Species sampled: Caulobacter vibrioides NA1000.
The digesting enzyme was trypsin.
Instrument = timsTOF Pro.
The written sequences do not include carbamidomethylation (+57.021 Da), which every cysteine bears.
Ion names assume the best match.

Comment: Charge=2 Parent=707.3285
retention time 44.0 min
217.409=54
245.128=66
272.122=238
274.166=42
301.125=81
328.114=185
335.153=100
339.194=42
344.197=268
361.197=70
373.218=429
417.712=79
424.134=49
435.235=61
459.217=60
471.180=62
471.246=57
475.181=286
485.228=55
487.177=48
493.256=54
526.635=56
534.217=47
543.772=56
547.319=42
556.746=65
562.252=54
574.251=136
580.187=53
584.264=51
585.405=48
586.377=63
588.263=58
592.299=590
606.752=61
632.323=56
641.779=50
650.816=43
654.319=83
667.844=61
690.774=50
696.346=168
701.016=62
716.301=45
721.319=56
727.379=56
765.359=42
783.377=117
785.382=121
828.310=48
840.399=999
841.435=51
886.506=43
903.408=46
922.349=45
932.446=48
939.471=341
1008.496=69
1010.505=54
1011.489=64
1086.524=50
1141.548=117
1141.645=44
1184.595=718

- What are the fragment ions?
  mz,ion
335.153,y2 +CR
696.346,y5 +LTF
783.377,y6 +S
840.399,y7 +G
939.471,y8 +V
1086.524,y9 +F
543.772,y9 2+
592.299,y10 2+ +P
328.114,b3 +DDP
475.181,b4 +F
574.251,b5 +V
932.446,b9
765.359,y6-H2O
245.128,int. PF
344.197,int. PFV

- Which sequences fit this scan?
  DDPFVGSLTFCR (99%)

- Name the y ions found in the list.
  y2, y5, y6, y7, y8, y9 and y10.